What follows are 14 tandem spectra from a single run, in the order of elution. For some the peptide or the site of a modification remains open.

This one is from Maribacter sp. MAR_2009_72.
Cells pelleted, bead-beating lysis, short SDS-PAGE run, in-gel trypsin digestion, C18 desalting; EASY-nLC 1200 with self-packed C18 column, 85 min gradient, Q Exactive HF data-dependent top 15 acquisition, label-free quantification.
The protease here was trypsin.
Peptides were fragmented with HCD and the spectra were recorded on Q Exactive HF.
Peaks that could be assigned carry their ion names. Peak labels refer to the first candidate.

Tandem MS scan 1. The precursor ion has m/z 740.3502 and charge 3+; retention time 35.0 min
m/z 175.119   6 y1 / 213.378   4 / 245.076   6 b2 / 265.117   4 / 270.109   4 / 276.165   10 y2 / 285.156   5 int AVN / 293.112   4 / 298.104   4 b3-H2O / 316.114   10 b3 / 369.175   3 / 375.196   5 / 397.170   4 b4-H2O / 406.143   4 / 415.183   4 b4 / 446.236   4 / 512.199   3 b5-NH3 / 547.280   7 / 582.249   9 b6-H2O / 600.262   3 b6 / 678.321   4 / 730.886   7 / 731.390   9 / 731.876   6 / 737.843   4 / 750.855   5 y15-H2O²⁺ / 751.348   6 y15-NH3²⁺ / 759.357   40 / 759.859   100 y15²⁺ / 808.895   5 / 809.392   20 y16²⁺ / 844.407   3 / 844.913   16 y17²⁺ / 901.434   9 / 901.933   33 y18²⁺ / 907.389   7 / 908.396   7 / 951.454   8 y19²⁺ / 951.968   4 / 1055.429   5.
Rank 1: EDAVNAVPSMGTPTGGN(deam)RGETR with an M+2 precursor (likely, 80%); EDAVNAVPSMGTPTGGNRGETR with an M+3 precursor (unlikely, 10%)
Either deamidation, or the instrument picked a heavier isotope.
Measured neutral mass: 2218.029 Da (M+2 peak)

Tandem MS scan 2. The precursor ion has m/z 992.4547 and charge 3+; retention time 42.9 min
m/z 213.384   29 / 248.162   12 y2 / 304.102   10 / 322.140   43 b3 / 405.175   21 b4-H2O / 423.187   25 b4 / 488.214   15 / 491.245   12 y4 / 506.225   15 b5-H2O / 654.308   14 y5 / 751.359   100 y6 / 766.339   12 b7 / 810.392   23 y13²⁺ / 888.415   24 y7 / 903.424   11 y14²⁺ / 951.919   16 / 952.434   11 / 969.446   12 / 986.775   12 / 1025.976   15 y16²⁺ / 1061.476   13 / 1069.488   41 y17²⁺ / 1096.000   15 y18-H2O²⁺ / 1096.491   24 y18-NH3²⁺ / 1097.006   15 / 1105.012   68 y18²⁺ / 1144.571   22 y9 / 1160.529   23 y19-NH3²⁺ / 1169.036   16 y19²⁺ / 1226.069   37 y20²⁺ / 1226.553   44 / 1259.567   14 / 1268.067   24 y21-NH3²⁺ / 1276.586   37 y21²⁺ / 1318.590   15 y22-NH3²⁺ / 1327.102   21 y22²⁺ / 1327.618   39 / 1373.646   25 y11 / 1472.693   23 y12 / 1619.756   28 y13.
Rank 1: TGYTTNQASNMWFVNDKQHPYNETK with an M+1 precursor (confident, 99%)
Formula: C130H188N36O43S
Backbone bonds with an ion: 17 of 24
Measured neutral mass: 2974.342 Da (M+1 peak)

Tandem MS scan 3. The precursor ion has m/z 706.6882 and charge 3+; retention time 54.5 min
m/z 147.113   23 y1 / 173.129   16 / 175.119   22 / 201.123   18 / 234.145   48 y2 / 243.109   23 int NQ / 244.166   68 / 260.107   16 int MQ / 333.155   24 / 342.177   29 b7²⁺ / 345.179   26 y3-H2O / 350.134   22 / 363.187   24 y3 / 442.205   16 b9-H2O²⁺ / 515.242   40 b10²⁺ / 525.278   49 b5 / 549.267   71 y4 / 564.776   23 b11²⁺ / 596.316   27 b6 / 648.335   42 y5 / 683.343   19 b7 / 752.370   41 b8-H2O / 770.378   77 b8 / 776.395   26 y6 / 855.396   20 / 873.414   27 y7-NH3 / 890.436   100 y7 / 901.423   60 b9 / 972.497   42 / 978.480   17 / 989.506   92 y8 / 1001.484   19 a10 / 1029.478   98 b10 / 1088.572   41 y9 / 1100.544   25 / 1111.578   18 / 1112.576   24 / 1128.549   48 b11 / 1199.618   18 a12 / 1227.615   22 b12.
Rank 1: RVGPN(deam)ASSMQVVNQVWESK with an M+1 precursor (probable, 90%)
Formula: C90H145N27O30S
Backbone bonds with an ion: 14 of 18
Measured neutral mass: 2117.043 Da (M+1 peak)

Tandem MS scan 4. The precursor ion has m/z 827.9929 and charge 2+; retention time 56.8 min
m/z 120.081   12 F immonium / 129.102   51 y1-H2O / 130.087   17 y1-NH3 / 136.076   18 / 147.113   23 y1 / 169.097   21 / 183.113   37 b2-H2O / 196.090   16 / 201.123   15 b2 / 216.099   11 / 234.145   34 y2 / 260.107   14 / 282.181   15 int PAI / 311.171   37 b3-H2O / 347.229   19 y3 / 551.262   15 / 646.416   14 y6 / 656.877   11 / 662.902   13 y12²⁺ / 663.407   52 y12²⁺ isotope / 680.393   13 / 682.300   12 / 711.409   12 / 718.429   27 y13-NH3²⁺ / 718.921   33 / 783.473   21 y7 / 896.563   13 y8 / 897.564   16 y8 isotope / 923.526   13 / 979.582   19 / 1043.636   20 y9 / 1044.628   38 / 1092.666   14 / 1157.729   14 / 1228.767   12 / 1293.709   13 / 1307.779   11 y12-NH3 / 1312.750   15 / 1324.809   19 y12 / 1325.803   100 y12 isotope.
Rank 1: VTQPAIFLHSVILSK with an M+2 precursor (confident, 99%)
Formula: C78H129N19O20
Backbone bonds with an ion: 9 of 14
Measured neutral mass: 1653.971 Da (M+2 peak)

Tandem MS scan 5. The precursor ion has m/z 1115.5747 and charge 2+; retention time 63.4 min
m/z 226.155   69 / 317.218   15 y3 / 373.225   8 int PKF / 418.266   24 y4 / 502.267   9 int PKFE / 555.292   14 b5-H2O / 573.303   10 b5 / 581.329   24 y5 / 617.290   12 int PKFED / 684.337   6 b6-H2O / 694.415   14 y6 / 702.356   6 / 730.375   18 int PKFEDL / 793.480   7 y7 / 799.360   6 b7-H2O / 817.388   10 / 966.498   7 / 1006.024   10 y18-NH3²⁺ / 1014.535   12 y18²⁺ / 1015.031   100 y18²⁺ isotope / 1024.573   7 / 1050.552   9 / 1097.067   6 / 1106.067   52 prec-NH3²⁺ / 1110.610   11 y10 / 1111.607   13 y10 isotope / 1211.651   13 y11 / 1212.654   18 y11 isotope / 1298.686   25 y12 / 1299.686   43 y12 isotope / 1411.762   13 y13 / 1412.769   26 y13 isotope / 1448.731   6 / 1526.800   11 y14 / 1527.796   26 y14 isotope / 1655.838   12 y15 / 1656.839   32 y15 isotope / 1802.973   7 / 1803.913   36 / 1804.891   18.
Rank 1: EAPKFEDLSTSTEVLYTGIK with an M+2 precursor (confident, 99%)
Formula: C100H158N22O35
Backbone bonds with an ion: 12 of 19
Measured neutral mass: 2229.135 Da (M+2 peak)

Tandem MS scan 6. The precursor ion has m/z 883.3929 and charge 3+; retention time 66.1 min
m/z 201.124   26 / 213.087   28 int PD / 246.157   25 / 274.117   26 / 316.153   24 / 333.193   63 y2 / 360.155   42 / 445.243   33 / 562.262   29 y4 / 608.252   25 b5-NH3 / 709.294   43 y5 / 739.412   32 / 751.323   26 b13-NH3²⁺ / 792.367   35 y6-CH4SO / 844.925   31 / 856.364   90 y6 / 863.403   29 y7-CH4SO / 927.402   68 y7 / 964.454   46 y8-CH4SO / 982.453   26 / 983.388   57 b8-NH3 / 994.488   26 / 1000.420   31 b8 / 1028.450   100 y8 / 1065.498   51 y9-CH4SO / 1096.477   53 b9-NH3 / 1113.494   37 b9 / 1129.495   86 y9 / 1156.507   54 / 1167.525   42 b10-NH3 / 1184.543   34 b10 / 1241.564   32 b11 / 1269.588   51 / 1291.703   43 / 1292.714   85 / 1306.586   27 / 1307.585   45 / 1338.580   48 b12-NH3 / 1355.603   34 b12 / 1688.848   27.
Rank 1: QLMDHPDYLAGNYTTAFM(ox)NDWK with an M+1 precursor (confident, 99%)
Formula: C118H167N29O37S2
Backbone bonds with an ion: 12 of 21
Measured neutral mass: 2647.157 Da (M+1 peak)

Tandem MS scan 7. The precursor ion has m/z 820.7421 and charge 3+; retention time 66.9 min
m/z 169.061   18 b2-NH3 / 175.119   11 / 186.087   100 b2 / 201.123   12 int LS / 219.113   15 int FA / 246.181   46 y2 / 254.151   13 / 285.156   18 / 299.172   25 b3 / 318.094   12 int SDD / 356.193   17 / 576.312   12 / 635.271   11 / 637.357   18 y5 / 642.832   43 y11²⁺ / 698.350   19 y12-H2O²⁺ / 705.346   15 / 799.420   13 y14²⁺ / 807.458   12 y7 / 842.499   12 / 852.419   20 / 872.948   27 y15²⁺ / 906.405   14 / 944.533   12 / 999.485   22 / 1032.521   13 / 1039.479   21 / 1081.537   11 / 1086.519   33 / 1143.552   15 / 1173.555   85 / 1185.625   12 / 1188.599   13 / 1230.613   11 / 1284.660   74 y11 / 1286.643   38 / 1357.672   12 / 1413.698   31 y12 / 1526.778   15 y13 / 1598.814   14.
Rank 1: ANLSDDVFAIEPNEHAVYLDVK with an M+1 precursor (confident, 99%)
Formula: C110H167N27O37
Backbone bonds with an ion: 10 of 21
Measured neutral mass: 2459.204 Da (M+1 peak)

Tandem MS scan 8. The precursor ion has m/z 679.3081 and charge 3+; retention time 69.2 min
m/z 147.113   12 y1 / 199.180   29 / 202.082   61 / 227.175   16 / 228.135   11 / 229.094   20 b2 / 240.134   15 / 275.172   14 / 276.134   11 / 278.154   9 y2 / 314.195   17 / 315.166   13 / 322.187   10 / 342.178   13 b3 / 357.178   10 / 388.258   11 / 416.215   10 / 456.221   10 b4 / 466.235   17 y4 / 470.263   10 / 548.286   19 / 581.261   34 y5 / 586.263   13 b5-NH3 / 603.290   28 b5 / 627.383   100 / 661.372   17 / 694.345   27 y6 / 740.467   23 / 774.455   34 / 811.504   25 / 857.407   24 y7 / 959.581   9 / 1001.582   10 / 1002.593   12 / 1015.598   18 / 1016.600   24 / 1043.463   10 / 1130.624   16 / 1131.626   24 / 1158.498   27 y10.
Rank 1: NNLNFFQN(deam)GEYIDSTMK (probable, 90%)
Formula: C89H130N22O31S
Backbone bonds with an ion: 11 of 16
Measured neutral mass: 2034.902 Da

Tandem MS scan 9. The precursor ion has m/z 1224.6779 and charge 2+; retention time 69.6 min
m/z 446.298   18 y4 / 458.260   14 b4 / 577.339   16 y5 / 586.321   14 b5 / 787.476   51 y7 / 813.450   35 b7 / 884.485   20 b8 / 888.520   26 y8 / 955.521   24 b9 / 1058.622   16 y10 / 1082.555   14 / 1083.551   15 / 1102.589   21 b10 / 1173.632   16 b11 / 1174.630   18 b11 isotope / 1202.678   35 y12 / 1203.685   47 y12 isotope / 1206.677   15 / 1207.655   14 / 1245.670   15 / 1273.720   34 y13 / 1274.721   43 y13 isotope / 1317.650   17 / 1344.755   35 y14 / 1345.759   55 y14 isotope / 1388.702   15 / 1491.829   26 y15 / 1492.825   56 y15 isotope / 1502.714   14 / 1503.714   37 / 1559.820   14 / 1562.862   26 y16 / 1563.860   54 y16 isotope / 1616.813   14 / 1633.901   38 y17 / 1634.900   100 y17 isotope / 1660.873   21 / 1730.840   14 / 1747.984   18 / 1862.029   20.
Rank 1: TKEVQNIAAFAAGSGITPIMSIVK with an M+2 precursor (confident, 99%)
Formula: C109H184N28O33S
Backbone bonds with an ion: 13 of 23
Measured neutral mass: 2447.341 Da (M+2 peak)

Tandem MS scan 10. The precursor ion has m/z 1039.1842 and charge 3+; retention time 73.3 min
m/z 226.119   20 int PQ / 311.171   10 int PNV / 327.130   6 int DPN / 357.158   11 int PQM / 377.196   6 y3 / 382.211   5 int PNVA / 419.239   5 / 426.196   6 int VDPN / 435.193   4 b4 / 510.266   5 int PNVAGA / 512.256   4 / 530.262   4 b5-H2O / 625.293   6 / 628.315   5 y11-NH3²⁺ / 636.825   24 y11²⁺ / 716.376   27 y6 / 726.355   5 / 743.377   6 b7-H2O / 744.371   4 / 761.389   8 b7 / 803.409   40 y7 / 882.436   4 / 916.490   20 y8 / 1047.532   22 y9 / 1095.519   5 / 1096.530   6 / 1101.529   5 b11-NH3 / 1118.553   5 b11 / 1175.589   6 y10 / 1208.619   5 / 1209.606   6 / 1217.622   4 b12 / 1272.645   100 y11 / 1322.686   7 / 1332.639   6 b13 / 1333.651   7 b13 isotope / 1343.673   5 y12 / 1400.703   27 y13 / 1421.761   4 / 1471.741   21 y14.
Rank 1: TTMTLNVNSGVVDPNVAGAPQMLSPLEMAR with an M+2 precursor (possible, 60%); TTMTLNVNSGVVDPN(deam)VAGAPQMLSPLEMAR with an M+1 precursor (unlikely, 35%)
Either deamidation, or the instrument picked a heavier isotope.
Measured neutral mass: 3114.531 Da (M+2 peak)

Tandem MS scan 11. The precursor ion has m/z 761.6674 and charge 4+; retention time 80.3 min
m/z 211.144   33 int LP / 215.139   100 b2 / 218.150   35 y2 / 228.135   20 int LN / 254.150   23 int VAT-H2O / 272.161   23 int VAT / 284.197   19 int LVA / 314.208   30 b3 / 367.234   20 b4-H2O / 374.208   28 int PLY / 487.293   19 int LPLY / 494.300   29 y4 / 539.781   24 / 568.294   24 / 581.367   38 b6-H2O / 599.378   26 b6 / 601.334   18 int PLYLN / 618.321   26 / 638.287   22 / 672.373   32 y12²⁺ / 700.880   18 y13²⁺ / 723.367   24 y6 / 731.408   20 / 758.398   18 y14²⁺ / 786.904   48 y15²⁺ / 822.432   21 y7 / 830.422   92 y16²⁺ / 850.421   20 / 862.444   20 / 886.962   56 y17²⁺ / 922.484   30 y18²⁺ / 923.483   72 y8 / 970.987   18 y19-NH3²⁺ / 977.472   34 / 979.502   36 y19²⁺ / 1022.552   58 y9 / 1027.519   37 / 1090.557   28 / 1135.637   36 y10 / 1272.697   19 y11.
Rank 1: TLVATLPLYLNALSGN(deam)GAHLVTVNDYLAK with an M+1 precursor (probable, 90%)
Formula: C139H224N34O42
Backbone bonds with an ion: 19 of 28
Measured neutral mass: 3042.640 Da (M+1 peak)

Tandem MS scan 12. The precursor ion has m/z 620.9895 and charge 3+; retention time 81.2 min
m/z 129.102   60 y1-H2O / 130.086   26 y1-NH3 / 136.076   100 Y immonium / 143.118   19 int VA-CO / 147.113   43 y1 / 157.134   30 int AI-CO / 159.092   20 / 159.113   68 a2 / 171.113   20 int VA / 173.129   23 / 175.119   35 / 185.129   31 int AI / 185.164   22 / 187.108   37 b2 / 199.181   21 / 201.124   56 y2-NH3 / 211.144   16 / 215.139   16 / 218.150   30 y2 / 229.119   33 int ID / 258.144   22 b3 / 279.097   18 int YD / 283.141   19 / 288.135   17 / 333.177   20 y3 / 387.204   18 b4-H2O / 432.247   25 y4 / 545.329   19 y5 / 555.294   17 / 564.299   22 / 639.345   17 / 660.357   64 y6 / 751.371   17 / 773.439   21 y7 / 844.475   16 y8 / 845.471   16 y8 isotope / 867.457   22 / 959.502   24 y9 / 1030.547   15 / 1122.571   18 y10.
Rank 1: SVAFSVFYDAIDIVDAK with an M+1 precursor (confident, 99%)
Formula: C87H130N18O27
Backbone bonds with an ion: 12 of 16
Measured neutral mass: 1859.947 Da (M+1 peak)

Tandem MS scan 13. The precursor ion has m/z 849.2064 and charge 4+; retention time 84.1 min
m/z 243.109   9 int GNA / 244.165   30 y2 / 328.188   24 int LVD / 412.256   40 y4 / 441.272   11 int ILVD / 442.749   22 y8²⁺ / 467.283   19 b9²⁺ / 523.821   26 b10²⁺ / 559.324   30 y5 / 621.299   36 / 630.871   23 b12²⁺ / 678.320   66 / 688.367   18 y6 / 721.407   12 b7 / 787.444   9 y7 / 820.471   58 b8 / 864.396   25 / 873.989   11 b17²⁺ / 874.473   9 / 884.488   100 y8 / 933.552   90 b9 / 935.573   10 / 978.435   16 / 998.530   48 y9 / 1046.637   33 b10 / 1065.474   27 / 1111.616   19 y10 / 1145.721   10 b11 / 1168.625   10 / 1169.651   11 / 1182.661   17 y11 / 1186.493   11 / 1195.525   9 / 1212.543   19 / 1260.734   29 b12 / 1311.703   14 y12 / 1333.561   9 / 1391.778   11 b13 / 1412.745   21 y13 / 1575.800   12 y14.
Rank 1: IAQAHSLVILVDMIGNAAYTEALNPVEFPAPK with an M+1 precursor (probable, 95%)
Formula: C155H246N38O45S
Backbone bonds with an ion: 20 of 31
Measured neutral mass: 3392.796 Da (M+1 peak)

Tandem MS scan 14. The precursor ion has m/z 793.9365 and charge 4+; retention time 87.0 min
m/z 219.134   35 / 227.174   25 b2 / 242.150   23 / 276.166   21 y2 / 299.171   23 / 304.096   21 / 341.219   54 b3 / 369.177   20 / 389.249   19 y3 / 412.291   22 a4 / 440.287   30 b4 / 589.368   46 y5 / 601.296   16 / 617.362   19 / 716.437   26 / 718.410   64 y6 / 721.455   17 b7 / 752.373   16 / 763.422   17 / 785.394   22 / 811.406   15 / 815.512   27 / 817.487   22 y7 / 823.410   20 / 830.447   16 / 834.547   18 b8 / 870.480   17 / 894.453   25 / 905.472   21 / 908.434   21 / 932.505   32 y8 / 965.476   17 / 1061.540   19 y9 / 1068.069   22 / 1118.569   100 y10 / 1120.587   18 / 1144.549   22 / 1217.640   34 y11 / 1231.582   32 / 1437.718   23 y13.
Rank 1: LLNVPLAIVDATVLTEAGYVGEDVESILTR with an M+2 precursor (confident, 99%)
Formula: C142H236N34O47
Backbone bonds with an ion: 15 of 29
Measured neutral mass: 3171.717 Da (M+2 peak)